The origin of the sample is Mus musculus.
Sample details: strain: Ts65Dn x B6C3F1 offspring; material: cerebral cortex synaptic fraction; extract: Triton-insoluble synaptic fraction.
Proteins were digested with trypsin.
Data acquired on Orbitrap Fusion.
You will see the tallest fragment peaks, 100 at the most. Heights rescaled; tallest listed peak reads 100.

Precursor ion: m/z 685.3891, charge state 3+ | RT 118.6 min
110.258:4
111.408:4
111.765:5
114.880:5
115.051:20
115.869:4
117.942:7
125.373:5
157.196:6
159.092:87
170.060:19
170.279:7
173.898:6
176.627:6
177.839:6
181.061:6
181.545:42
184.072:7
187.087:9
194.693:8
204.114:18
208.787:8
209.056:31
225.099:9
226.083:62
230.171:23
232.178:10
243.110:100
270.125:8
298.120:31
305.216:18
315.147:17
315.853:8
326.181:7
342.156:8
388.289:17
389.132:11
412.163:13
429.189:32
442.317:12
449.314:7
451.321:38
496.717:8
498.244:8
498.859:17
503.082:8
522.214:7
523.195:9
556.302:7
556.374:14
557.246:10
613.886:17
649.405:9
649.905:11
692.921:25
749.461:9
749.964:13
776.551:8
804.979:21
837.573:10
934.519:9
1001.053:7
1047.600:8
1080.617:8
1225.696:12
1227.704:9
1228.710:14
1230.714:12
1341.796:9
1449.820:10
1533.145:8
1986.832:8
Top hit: NQWQLSADDLK[TMTpro]K[TMTpro]
Chance of being right: 0.99
Intensity explained: 51%
Bond coverage: 10 of 11
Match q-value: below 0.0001
Taxon: Mus musculus
Order taken from the database: N1-Q2
Marked peaks: W immonium = 159.092, b2-H2O = 225.099, b2-NH3 = 226.083, b2 = 243.110, tag ion = 305.216, internal QW = 315.147, internal SADD = 389.132, b3-NH3 = 412.163, b3 = 429.189, y2++ = 442.317, y1 = 451.321, y3++ = 498.859, y4++ = 556.374, b4 = 557.246, y5++ = 613.886, y6++ = 649.405, y6++ 13C = 649.905, y7++ = 692.921, y8++ = 749.461, y8++ 13C = 749.964, y9-NH3++ = 804.979